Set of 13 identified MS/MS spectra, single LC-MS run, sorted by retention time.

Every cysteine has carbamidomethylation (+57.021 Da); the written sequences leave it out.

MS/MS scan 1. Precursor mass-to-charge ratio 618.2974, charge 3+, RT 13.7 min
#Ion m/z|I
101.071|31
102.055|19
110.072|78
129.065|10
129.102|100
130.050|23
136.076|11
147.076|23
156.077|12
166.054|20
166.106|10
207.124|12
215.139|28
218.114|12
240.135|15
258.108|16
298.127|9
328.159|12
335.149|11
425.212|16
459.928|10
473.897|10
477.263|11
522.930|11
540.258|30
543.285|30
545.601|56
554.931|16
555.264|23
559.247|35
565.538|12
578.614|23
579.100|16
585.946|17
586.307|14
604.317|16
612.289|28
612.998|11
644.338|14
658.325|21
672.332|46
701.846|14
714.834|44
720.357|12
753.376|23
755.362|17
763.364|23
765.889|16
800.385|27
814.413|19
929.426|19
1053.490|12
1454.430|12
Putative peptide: RESEGLQEQKENPHAT (90%)
Backbone bonds with an ion: 6 of 15
Ions assigned:
* 110.072 = immonium H
* 672.332 = b6
* 714.834 = b12++
* 559.247 = b5
* 101.071 = immonium Q
* 612.289 = p-H2O+++
* 800.385 = b7
* 763.364 = b13++
* 102.055 = y1-H2O
* 929.426 = b8
* 425.212 = y4
* 1053.490 = y9
* 328.159 = y3

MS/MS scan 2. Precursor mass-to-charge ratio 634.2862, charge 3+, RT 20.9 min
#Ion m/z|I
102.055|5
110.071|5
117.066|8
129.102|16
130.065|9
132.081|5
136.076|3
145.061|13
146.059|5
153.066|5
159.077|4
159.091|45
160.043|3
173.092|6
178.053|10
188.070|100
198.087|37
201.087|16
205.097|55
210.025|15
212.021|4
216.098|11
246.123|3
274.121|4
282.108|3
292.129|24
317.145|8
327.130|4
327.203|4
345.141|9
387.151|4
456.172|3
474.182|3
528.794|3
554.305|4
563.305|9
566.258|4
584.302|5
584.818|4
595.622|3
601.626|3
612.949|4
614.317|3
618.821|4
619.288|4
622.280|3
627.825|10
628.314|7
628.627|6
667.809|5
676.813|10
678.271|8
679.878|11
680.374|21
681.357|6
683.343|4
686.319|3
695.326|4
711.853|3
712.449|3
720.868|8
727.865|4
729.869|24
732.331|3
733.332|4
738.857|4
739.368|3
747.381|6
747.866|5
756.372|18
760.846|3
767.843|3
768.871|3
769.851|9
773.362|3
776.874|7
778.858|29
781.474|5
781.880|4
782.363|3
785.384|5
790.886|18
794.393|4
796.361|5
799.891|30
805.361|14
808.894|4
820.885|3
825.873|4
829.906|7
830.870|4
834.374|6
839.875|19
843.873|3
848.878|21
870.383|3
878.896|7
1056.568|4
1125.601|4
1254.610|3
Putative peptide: GSAEPTKTRKS[Phospho]PSSDSW (95%)
Backbone bonds with an ion: 7 of 16
Ions assigned:
* 205.097 = y1
* 159.091 = immonium W
* 198.087 = b3-H2O
* 799.891 = b16-H3PO4++
* 778.858 = y13++
* 729.869 = y13-H3PO4++
* 292.129 = y2
* 848.878 = b16++
* 839.875 = b16-H2O++
* 756.372 = b15-H3PO4++
* 201.087 = internal AE
* 805.361 = b15++
* 145.061 = b2
* 216.098 = b3
* 769.851 = y13-H2O++
* 563.305 = b11-H3PO4++
* 345.141 = b4
* 117.066 = a2
* 317.145 = a4
* 678.271 = y6
* 878.896 = y15++
* 829.906 = y15-H3PO4++
* 834.374 = y14-H2O++
* 173.092 = internal AE-CO
* 796.361 = b15-H2O++
* 102.055 = immonium E
* 274.121 = y2-H2O
* 327.130 = b4-H2O
* 695.326 = b13-H2O++
* 159.077 = internal SA
* 1125.601 = b11-H3PO4
* 794.393 = y14-H3PO4++
* 387.151 = internal PSSD
* 327.203 = internal PTK
* 1056.568 = b10
* 601.626 = p-H3PO4+++
* 528.794 = b10++
* 712.449 = internal PTKTRK
* 474.182 = internal PSSDS
* 870.383 = y15-NH3++

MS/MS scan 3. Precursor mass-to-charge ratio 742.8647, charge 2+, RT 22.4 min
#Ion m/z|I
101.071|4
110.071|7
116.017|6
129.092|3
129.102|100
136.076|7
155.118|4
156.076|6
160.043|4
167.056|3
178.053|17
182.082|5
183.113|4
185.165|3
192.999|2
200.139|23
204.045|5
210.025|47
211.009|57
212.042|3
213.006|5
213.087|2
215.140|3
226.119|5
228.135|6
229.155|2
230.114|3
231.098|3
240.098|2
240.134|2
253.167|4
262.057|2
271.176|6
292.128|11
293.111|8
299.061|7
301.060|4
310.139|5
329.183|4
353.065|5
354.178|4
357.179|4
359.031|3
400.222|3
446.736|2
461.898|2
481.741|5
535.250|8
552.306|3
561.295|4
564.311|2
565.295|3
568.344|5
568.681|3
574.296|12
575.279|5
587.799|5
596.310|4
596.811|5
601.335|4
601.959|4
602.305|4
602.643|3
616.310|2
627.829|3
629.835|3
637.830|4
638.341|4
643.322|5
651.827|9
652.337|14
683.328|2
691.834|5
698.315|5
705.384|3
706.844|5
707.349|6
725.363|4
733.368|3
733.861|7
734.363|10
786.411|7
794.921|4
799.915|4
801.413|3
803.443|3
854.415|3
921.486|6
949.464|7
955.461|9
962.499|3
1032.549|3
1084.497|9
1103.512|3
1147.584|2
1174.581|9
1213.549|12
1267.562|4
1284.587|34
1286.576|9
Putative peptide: AKAEETRYPQQY as its M+1 isotope (99%)
Backbone bonds with an ion: 10 of 11
Ions assigned:
* 1284.587 = y10
* 200.139 = b2
* 1213.549 = y9
* 292.128 = y2-H2O
* 955.461 = y7
* 651.827 = b11++
* 1174.581 = b10
* 1084.497 = y8
* 293.111 = y2-NH3
* 535.250 = y4
* 949.464 = b8
* 136.076 = immonium Y
* 786.411 = b7
* 271.176 = b3
* 707.349 = y11++ iso1
* 310.139 = y2
* 698.315 = y5
* 587.799 = b10++
* 182.082 = y1
* 706.844 = y11++
* 183.113 = b2-NH3
* 1267.562 = y10-NH3
* 253.167 = b3-H2O
* 354.178 = internal PQQ
* 329.183 = internal KAE
* 101.071 = immonium Q
* 400.222 = b4
* 854.415 = y6

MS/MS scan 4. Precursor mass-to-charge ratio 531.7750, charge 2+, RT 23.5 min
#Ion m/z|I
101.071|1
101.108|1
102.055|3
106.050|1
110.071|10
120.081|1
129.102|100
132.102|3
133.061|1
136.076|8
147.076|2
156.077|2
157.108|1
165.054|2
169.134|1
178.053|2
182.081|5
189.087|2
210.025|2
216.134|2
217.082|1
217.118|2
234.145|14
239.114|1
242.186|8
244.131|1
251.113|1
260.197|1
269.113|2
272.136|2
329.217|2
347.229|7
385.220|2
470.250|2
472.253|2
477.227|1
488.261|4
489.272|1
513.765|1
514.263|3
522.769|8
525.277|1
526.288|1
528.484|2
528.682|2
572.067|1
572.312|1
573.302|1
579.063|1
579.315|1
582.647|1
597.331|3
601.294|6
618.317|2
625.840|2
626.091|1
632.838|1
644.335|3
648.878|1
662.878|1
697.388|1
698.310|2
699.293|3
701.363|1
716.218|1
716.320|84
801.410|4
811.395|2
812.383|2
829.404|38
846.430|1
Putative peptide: RDISEDLKS (99%)
Backbone bonds with an ion: 7 of 8
Ions assigned:
* 716.320 = b6
* 829.404 = b7
* 234.145 = y2
* 522.769 = p-H2O++
* 242.186 = internal LK
* 347.229 = y3
* 601.294 = b5
* 801.410 = a7
* 699.293 = b6-NH3
* 102.055 = immonium E
* 217.118 = y2-NH3
* 189.087 = internal SE-CO
* 811.395 = b7-H2O
* 472.253 = b4
* 216.134 = y2-H2O
* 470.250 = b8-H2O++
* 329.217 = y3-H2O
* 385.220 = b3
* 812.383 = b7-NH3
* 698.310 = b6-H2O
* 272.136 = b2
* 217.082 = internal SE
* 573.302 = a5
* 106.050 = y1
* 101.108 = immonium K

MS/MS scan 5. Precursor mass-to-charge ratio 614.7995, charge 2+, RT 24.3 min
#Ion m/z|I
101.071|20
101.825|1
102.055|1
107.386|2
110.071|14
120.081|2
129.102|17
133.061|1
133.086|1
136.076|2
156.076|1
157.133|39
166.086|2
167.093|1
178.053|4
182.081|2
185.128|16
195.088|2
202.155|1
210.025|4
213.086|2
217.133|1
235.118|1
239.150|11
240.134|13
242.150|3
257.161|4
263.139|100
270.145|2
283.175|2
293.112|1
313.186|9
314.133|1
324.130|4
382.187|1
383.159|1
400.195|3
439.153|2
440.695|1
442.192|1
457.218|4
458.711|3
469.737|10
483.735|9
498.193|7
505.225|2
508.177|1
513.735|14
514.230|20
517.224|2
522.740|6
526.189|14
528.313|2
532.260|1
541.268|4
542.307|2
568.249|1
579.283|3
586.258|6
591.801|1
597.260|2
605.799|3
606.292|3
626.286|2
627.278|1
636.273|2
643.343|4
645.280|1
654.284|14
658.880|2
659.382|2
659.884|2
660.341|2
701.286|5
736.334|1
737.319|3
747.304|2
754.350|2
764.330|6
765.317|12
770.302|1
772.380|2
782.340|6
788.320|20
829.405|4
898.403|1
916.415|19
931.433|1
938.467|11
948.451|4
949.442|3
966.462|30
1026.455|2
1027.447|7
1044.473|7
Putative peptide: AIQKSDEGHPF (99%)
Backbone bonds with an ion: 10 of 10
Ions assigned:
* 263.139 = y2
* 157.133 = a2
* 966.462 = b9
* 788.320 = y7
* 101.071 = immonium Q
* 514.230 = y9-NH3++
* 916.415 = y8
* 185.128 = b2
* 110.071 = immonium H
* 513.735 = y9-H2O++
* 938.467 = a9
* 483.735 = b9++
* 313.186 = b3
* 1027.447 = y9-NH3
* 1044.473 = y9
* 586.258 = y5
* 522.740 = y9++
* 701.286 = y6
* 948.451 = b9-H2O
* 829.405 = b8
* 457.218 = y4
* 257.161 = internal QK
* 324.130 = internal EGH
* 643.343 = b6
* 949.442 = b9-NH3
* 400.195 = y3
* 458.711 = y8++
* 579.283 = y10++
* 242.150 = internal IQ
* 605.799 = p-H2O++
* 606.292 = p-NH3++
* 439.153 = internal DEGH
* 1026.455 = y9-H2O
* 166.086 = y1
* 120.081 = immonium F
* 195.088 = internal GH
* 528.313 = b5
* 772.380 = b7
* 102.055 = immonium E
* 235.118 = internal HP
* 382.187 = y3-H2O
* 167.093 = internal GH-CO
* 898.403 = y8-H2O
* 568.249 = y5-H2O
* 532.260 = b10++
* 770.302 = y7-H2O

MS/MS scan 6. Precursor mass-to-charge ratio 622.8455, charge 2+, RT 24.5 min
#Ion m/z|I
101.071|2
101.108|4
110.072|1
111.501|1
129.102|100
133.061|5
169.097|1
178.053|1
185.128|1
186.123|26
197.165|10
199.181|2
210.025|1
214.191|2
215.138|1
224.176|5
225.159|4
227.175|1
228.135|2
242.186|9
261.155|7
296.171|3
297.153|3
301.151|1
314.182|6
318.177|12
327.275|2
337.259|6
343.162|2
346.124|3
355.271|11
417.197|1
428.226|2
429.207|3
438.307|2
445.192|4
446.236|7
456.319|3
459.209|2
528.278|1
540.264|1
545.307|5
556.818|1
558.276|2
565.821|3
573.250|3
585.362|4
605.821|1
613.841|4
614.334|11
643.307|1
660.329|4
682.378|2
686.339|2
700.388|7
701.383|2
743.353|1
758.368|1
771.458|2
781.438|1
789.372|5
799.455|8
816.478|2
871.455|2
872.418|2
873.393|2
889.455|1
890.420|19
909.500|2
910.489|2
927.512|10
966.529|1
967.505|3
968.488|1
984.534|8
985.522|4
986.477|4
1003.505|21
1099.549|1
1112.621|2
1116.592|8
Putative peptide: KLITEDVQGKN (99%)
Backbone bonds with an ion: 10 of 10
Ions assigned:
* 186.123 = internal GK
* 1003.505 = y9
* 890.420 = y8
* 318.177 = y3
* 355.271 = b3
* 614.334 = p-NH3++
* 927.512 = b8
* 242.186 = b2
* 799.455 = b7
* 1116.592 = y10
* 984.534 = b9
* 446.236 = y4
* 700.388 = b6
* 261.155 = y2
* 337.259 = b3-H2O
* 314.182 = internal QGK
* 545.307 = y5
* 224.176 = b2-H2O
* 133.061 = y1
* 789.372 = y7
* 101.108 = a1
* 445.192 = internal TEDV
* 986.477 = y9-NH3
* 585.362 = b5
* 613.841 = p-H2O++
* 225.159 = b2-NH3
* 660.329 = y6
* 429.207 = y4-NH3
* 456.319 = b4
* 346.124 = internal TED
* 967.505 = b9-NH3
* 873.393 = y8-NH3
* 327.275 = a3
* 101.071 = immonium Q
* 228.135 = internal VQ
* 343.162 = internal DVQ
* 199.181 = internal LI-CO
* 459.209 = internal ITED
* 771.458 = a7
* 438.307 = b4-H2O
* 910.489 = b8-NH3
* 872.418 = y8-H2O
* 909.500 = b8-H2O
* 428.226 = y4-H2O
* 214.191 = a2
* 1112.621 = b10
* 682.378 = b6-H2O
* 781.438 = b7-H2O
* 227.175 = internal LI
* 301.151 = y3-NH3
* 215.138 = internal IT
* 966.529 = b9-H2O
* 643.307 = y6-NH3
* 528.278 = y5-NH3
* 556.818 = b10++

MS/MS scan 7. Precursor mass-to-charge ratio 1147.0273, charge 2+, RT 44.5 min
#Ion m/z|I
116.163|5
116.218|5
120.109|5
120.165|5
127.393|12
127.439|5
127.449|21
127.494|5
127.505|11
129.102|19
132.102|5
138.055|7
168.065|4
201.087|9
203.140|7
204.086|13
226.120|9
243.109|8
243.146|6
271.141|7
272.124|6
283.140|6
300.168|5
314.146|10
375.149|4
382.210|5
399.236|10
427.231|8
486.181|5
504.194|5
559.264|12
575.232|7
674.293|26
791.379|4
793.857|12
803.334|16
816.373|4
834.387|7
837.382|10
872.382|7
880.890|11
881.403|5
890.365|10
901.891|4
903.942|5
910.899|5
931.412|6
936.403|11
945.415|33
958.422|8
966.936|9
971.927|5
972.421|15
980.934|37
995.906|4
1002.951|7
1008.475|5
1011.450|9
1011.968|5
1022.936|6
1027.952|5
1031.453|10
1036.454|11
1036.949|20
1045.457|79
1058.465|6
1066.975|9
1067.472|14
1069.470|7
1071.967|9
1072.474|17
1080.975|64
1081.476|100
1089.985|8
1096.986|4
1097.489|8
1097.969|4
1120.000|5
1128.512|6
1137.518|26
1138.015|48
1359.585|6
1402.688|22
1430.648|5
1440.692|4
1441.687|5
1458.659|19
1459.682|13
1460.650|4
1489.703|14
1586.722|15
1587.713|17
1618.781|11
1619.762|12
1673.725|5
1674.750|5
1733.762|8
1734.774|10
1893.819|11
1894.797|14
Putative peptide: VGNKCDESPSREVQSSEAEAL as its M+1 isotope (99%)
Backbone bonds with an ion: 16 of 20
Ions assigned:
* 1081.476 = b20++ iso1
* 1045.457 = b19++
* 1080.975 = b20++
* 1138.015 = p-NH3++
* 980.934 = b18++
* 945.415 = b17++
* 1137.518 = p-H2O++
* 674.293 = b6
* 1402.688 = y13
* 1036.949 = b19-NH3++
* 129.102 = a2
* 1458.659 = b13
* 1587.713 = b14 iso1
* 1072.474 = b20-NH3++
* 803.334 = b7
* 1586.722 = b14
* 972.421 = b18-NH3++
* 1489.703 = y14
* 793.857 = b14++
* 559.264 = b5
* 880.890 = b16++
* 1618.781 = y15
* 936.403 = b17-H2O++
* 1893.819 = y17
* 1036.454 = b19-H2O++
* 1734.774 = y16 iso1
* 837.382 = b15++
* 399.236 = b4
* 890.365 = b8
* 1011.450 = y18++
* 201.087 = internal EA
* 1071.967 = b20-H2O++
* 1733.762 = y16
* 1097.489 = y20++ iso1
* 834.387 = y8
* 872.382 = b16-NH3++
* 203.140 = y2
* 271.141 = b3
* 1002.951 = y18-NH3++
* 1359.585 = b12
* 243.146 = a3
* 272.124 = internal SPS
* 971.927 = b18-H2O++
* 132.102 = y1
* 382.210 = b4-NH3
* 300.168 = internal GNK
* 1673.725 = b15
* 816.373 = y8-H2O
* 375.149 = internal SSEA
* 1096.986 = y20++

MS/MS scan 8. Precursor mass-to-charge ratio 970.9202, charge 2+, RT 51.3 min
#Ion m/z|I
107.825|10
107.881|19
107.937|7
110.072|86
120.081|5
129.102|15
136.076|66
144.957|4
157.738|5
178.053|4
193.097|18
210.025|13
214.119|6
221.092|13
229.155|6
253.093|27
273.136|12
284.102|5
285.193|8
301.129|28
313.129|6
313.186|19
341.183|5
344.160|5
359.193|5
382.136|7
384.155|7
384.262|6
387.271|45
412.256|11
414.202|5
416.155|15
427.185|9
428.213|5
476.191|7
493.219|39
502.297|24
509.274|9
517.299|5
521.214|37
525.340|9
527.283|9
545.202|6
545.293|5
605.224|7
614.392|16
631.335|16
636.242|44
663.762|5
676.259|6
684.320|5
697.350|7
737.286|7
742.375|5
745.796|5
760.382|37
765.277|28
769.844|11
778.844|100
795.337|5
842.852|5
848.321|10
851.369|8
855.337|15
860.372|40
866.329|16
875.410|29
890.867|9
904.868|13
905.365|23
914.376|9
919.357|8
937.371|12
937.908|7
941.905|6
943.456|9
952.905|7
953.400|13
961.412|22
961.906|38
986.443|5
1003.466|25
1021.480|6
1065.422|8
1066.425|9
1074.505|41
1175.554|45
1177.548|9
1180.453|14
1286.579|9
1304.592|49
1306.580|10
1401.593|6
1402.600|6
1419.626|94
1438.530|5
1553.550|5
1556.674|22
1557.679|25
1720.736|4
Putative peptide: GYYHDETAQDEEDRVL as its M+1 isotope (99%)
Backbone bonds with an ion: 15 of 15
Ions assigned:
* 778.844 = y13++
* 1419.626 = y12
* 110.072 = immonium H
* 136.076 = immonium Y
* 1304.592 = y11
* 387.271 = y3
* 1175.554 = y10
* 636.242 = b5
* 1074.505 = y9
* 860.372 = y14++
* 493.219 = a4
* 961.906 = p-NH3++
* 760.382 = y6
* 521.214 = b4
* 875.410 = y7
* 301.129 = internal YH
* 765.277 = b6
* 253.093 = internal HD
* 1003.466 = y8
* 1557.679 = y13 iso1
* 502.297 = y4
* 905.365 = b15++ iso1
* 961.412 = p-H2O++
* 1556.674 = y13
* 193.097 = a2
* 866.329 = b7
* 631.335 = y5
* 416.155 = internal YHD
* 855.337 = b14++
* 1180.453 = b10
* 904.868 = b15++
* 221.092 = b2
* 273.136 = internal YH-CO
* 937.371 = b8
* 769.844 = y13-H2O++
* 848.321 = b7-H2O
* 1286.579 = y11-H2O
* 1066.425 = b9 iso1
* 919.357 = b8-H2O
* 1065.422 = b9
* 851.369 = y14-H2O++
* 382.136 = internal HDE
* 384.155 = b3
* 737.286 = a6
* 1402.600 = y12-NH3
* 545.202 = internal YHDE
* 941.905 = y15++
* 1438.530 = b12
* 742.375 = y6-H2O
* 1553.550 = b13
* 986.443 = y8-NH3

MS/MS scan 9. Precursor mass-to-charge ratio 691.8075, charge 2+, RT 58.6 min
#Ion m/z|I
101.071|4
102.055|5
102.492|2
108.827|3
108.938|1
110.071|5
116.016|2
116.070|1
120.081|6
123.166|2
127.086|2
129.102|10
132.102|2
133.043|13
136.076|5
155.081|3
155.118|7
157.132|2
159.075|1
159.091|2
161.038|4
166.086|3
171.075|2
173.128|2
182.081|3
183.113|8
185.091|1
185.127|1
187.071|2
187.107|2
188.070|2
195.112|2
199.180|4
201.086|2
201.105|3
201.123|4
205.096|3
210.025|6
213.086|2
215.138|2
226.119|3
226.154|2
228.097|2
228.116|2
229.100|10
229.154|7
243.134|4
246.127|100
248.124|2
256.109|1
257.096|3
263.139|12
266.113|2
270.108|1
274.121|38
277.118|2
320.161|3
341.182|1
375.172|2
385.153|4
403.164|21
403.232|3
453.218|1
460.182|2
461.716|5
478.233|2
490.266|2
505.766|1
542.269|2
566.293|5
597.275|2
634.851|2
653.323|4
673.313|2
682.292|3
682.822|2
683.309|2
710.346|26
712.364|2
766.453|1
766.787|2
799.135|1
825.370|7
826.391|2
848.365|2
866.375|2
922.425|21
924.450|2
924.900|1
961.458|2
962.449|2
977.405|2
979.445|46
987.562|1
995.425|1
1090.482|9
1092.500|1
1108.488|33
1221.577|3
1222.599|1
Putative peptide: CLEGPDGSYRDL as its M+1 isotope (99%)
Backbone bonds with an ion: 10 of 11
Ions assigned:
* 246.127 = a2
* 979.445 = y9
* 274.121 = b2
* 1108.488 = y10
* 710.346 = y6
* 922.425 = y8
* 403.164 = b3
* 133.043 = a1
* 1090.482 = y10-H2O
* 825.370 = y7
* 136.076 = immonium Y
* 461.716 = y8++
* 566.293 = y4
* 102.055 = immonium E
* 243.134 = internal LE
* 653.323 = y5
* 385.153 = b3-H2O
* 403.232 = y3
* 155.081 = internal GP
* 1221.577 = y11
* 460.182 = b4
* 132.102 = y1
* 187.071 = internal EG
* 127.086 = internal GP-CO
* 213.086 = internal PD
* 375.172 = a3
* 215.138 = internal LE-CO
* 270.108 = internal GPD
* 159.075 = internal EG-CO
* 185.091 = internal PD-CO
* 256.109 = b2-H2O

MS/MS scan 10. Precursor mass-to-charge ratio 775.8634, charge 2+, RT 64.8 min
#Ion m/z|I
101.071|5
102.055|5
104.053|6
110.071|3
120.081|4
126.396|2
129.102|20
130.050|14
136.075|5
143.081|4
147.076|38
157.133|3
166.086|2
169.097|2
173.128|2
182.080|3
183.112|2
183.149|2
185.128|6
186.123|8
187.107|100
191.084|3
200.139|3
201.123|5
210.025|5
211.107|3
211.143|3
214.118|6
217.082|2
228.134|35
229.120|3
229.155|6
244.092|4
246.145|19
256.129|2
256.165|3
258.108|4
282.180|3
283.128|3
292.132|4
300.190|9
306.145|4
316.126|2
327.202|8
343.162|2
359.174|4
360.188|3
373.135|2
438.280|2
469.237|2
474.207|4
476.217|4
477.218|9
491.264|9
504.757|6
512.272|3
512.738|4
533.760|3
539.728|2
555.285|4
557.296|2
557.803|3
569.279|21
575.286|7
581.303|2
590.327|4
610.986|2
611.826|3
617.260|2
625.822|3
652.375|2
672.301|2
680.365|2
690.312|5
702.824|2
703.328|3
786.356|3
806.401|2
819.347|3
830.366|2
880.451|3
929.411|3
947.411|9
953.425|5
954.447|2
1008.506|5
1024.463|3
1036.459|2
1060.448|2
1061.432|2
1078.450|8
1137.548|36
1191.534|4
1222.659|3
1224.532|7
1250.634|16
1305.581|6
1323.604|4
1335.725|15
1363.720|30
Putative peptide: SMKEVDEQMLNVQ (90%)
Backbone bonds with an ion: 9 of 12
Ions assigned:
* 147.076 = y1
* 228.134 = y2-H2O
* 246.145 = y2
* 130.050 = y1-NH3
* 947.411 = b8
* 1078.450 = b9
* 327.202 = internal LNV
* 575.286 = b5
* 104.053 = immonium M
* 1305.581 = b11
* 101.071 = immonium Q
* 690.312 = b6
* 102.055 = immonium E
* 474.207 = b8++
* 476.217 = b4
* 1191.534 = b10
* 359.174 = internal MLN
* 703.328 = b12++ iso1
* 929.411 = b8-H2O
* 360.188 = y3
* 191.084 = a2
* 819.347 = b7
* 229.120 = y2-NH3
* 702.824 = b12++
* 373.135 = internal DEQ
* 1061.432 = b9-NH3
* 1060.448 = b9-H2O
* 343.162 = y3-NH3
* 539.728 = b9++
* 672.301 = b6-H2O

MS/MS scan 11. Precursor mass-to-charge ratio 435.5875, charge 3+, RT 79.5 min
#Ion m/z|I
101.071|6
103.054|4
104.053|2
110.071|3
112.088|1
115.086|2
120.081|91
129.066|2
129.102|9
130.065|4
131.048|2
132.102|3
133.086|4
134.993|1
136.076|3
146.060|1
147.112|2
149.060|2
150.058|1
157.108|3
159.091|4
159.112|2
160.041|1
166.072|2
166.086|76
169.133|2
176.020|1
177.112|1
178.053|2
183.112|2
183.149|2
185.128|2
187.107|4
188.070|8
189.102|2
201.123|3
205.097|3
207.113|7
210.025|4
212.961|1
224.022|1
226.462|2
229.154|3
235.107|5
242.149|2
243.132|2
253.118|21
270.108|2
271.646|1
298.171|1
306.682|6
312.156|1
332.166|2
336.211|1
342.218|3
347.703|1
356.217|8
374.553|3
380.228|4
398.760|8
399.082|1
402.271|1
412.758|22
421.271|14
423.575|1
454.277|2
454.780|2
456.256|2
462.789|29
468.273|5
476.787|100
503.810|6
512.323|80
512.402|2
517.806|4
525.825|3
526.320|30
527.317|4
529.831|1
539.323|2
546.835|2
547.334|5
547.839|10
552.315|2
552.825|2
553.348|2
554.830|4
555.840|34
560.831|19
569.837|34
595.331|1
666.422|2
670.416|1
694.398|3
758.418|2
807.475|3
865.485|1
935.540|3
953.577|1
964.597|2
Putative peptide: RLGERVLQVSF as its M+1 isotope (99%)
Backbone bonds with an ion: 7 of 10
Ions assigned:
* 476.787 = b8++
* 120.081 = immonium F
* 166.086 = y1
* 569.837 = b10++
* 526.320 = b9++
* 412.758 = b7++
* 253.118 = y2
* 560.831 = b10-H2O++
* 356.217 = b6++
* 101.071 = immonium Q
* 306.682 = b5++
* 468.273 = b8-NH3++
* 235.107 = y2-H2O
* 517.806 = b9-NH3++
* 187.107 = internal VS
* 694.398 = b6-NH3
* 935.540 = b8-NH3
* 807.475 = b7-NH3
* 242.149 = internal LQ
* 159.112 = internal VS-CO
* 456.256 = b4
* 347.703 = b6-NH3++
* 595.331 = b5-NH3
* 298.171 = b5-NH3++
* 112.088 = immonium R-NH3

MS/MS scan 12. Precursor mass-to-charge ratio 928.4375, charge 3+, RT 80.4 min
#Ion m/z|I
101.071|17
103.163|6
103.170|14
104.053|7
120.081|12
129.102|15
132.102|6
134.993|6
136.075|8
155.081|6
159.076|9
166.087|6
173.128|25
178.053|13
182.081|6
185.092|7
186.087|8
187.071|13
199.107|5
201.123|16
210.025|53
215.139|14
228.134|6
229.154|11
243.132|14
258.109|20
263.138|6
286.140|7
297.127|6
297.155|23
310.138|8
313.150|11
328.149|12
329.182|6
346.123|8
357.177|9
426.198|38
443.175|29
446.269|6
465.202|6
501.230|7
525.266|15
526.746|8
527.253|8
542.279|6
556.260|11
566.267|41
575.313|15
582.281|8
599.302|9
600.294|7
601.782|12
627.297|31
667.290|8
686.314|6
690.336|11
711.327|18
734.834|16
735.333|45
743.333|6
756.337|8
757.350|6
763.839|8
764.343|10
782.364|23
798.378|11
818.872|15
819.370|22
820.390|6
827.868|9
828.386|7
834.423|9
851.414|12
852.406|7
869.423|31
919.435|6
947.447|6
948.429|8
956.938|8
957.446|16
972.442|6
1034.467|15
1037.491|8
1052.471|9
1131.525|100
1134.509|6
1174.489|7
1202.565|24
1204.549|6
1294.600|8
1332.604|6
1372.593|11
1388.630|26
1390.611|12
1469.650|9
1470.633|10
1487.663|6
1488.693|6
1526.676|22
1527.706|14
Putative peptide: LEPTEDLAPAQEVGEAPSQEDERSAL as its M+2 isotope (95%)
Backbone bonds with an ion: 15 of 25
Ions assigned:
* 1131.525 = y10
* 735.333 = y14-H2O++
* 566.267 = y10++
* 426.198 = internal PAQE
* 627.297 = internal PTEDLA
* 869.423 = b8
* 443.175 = internal PTED
* 1388.630 = y13
* 1202.565 = y11
* 297.155 = internal PAQ
* 819.370 = y7
* 258.109 = internal GEA
* 101.071 = immonium Q
* 957.446 = y18++ iso1
* 1034.467 = y9
* 575.313 = y5
* 525.266 = internal PAQEV
* 215.139 = a2
* 243.132 = b2
* 328.149 = internal EPT
* 601.782 = y11++
* 851.414 = b8-H2O
* 798.378 = b7
* 556.260 = internal PTEDL
* 690.336 = y6
* 313.150 = internal PSQ
* 1470.633 = y14-NH3
* 1469.650 = y14-H2O
* 357.177 = internal QEV
* 948.429 = y18-NH3++
* 1294.600 = b12
* 667.290 = b6-H2O
* 346.123 = internal TED
* 956.938 = y18++
* 310.138 = internal EPT-H2O
* 582.281 = internal PAQEVG
* 1037.491 = b10
* 286.140 = internal EVG
* 132.102 = y1
* 686.314 = y13-NH3++
* 446.269 = y4
* 947.447 = y8
* 1487.663 = y14

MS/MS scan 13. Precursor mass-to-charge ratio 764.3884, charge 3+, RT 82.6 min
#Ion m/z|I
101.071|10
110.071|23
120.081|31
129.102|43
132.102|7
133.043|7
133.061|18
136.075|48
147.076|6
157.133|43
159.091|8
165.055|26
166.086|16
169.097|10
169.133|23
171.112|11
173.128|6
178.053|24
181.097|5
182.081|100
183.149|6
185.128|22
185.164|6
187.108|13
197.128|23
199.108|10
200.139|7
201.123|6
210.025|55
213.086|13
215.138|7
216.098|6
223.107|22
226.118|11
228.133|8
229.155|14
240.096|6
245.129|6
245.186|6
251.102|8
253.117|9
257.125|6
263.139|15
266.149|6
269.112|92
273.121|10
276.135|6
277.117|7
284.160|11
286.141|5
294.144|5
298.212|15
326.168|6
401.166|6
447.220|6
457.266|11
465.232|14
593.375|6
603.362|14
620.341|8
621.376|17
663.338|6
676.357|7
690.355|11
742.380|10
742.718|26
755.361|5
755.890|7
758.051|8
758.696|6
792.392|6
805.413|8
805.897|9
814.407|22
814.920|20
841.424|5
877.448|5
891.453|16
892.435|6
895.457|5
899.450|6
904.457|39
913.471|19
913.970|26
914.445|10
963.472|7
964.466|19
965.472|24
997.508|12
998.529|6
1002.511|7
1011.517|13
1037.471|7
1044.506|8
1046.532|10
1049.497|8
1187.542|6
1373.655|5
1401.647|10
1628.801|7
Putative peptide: AILVSHPPTPNDHFTPTPVSY as its M+1 isotope (90%)
Backbone bonds with an ion: 8 of 20
Ions assigned:
* 182.081 = y1
* 269.112 = y2
* 136.075 = immonium Y
* 157.133 = a2
* 904.457 = b17-H2O++
* 120.081 = immonium F
* 913.970 = b17++ iso1
* 110.071 = immonium H
* 197.128 = internal PV
* 169.133 = internal PV-CO
* 814.407 = b15++
* 185.128 = b2
* 913.471 = b17++
* 621.376 = b6
* 298.212 = b3
* 465.232 = y4
* 603.362 = b6-H2O
* 187.108 = internal VS
* 1011.517 = b19++
* 284.160 = internal PVS
* 690.355 = b13++
* 171.112 = internal PT-CO
* 199.108 = internal PT
* 1046.532 = b20-NH3++
* 169.097 = internal VS-H2O
* 805.897 = b15-NH3++
* 805.413 = b15-H2O++
* 758.051 = p-H2O+++
* 251.102 = y2-H2O
* 1044.506 = y19-H2O++
* 1002.511 = b19-H2O++
* 663.338 = y6
* 266.149 = internal PVS-H2O
* 593.375 = a6
* 447.220 = y4-H2O
* 181.097 = internal PT-H2O

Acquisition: The sample derives from Homo sapiens. The sample: material: prefrontal cortex, sarkosyl-insoluble filament extract; clinical group: FTLD-TDP type C; extract: sarkosyl-insoluble, chymotrypsin digest; fraction: 1. Proteins were digested with chymotrypsin. Setup: Q Exactive Plus, HCD.